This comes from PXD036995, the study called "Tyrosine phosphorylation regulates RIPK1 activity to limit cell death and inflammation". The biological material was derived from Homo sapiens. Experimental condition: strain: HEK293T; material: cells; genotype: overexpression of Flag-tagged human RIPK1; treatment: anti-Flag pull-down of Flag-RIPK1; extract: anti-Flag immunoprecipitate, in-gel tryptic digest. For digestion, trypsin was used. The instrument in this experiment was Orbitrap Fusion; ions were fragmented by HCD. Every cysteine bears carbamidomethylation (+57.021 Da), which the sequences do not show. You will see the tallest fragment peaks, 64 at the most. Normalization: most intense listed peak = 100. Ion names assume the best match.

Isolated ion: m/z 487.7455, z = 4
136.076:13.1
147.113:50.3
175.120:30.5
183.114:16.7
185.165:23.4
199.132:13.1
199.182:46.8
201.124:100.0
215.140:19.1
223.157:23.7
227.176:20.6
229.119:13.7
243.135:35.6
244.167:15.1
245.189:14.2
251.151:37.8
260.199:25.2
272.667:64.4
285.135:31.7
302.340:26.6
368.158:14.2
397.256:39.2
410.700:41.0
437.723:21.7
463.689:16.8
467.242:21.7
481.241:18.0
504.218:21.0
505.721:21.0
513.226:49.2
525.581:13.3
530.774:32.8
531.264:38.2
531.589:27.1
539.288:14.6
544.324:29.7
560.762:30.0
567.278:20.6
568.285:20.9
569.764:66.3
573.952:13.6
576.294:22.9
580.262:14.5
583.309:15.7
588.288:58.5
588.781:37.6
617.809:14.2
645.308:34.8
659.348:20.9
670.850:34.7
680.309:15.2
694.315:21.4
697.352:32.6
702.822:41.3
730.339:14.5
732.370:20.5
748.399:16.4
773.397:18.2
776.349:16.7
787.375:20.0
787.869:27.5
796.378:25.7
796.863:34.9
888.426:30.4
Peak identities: 147.11 [y1], 260.20 [y2], 397.26 [y3], 199.13 [y3^2], 544.32 [y4], 272.67 [y4^2], 659.35 [y5], 773.40 [y6], 463.69 [y7^2], 513.23 [y8^2], 569.76 [y9^2], 796.38 [y13^2], 573.95 [y14^3], 229.12 [b2], 583.31 [b5], 697.35 [b6], 588.29 [b10^2], 645.31 [b11^2], 702.82 [b12^2], 776.35 [b13^2], 504.22 [y8-18^2], 560.76 [y9-18^2], 787.38 [y13-18^2], 787.87 [y13-17^2], 694.32 [b12-17^2], 201.12 [a2], 199.18 [int(IL-28)], 223.16 [int(HI-28)], 227.18 [int(IL)], 251.15 [int(HI)], 285.14 [int(FH)]
Top hit: DLKPENILVDNDFHIK + a calcium ion in place of two protons (+37.947 Da) (site open)
Est. probability: 0.90
Protein: Receptor-interacting serine/threonine-protein kinase 1 (RIPK1, Q13546)
Residues: 138-153
Measured neutral mass: 1946.953 Da